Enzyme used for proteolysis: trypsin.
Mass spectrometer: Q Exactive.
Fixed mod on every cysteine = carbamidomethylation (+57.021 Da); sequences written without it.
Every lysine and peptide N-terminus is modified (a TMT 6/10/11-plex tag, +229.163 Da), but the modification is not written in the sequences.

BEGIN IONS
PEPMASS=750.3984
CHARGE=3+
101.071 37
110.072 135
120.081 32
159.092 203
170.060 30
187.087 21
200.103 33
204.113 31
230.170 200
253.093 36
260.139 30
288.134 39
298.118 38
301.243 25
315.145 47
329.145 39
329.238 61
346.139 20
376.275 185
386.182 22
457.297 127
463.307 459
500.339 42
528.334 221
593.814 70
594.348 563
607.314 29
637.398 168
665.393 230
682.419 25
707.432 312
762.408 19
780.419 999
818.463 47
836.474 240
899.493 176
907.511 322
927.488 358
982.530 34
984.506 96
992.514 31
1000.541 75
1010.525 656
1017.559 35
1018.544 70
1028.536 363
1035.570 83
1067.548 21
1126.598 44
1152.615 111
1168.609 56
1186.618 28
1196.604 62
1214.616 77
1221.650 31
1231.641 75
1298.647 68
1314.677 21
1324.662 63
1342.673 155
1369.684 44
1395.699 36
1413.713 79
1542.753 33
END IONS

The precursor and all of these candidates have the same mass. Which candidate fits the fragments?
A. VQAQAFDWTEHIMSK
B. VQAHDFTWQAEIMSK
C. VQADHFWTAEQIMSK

Best fit: B

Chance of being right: 0.99
Matched peaks:
  780.42 b(5)
  1010.53 b(7)-H2O
  594.35 y(3)
  463.31 y(2)
  1028.54 b(7)
  927.49 b(6)
  907.51 y(6)
  707.43 y(4)
  836.47 y(5)
  665.39 b(4)
  528.33 b(3)
  159.09 imm(W)
  230.17 whole tag
  376.28 y(1)
  899.49 a(6)
  637.40 a(4)
  1342.67 b(9)
  110.07 imm(H)
  457.30 b(2)
  1035.57 y(7)
  1413.71 b(10)
  1214.62 b(8)
  1000.54 a(7)
  1018.54 y(7)-NH3
  1324.66 b(9)-H2O
  1196.60 b(8)-H2O
  329.24 b(1)
  315.15 int WQ
  818.46 y(5)-H2O
  500.34 a(3)
  288.13 int TW
  329.15 int QAE
  101.07 imm(Q)
  253.09 int HD
  1395.70 b(10)-H2O
  1017.56 y(7)-H2O
  1542.75 b(11)
  200.10 int QA
  120.08 imm(F)
  1221.65 y(8)
  260.14 int TW-CO
  1186.62 a(8)
  301.24 a(1)
  386.18 int WQA
  1314.68 a(9)
  762.41 b(5)-H2O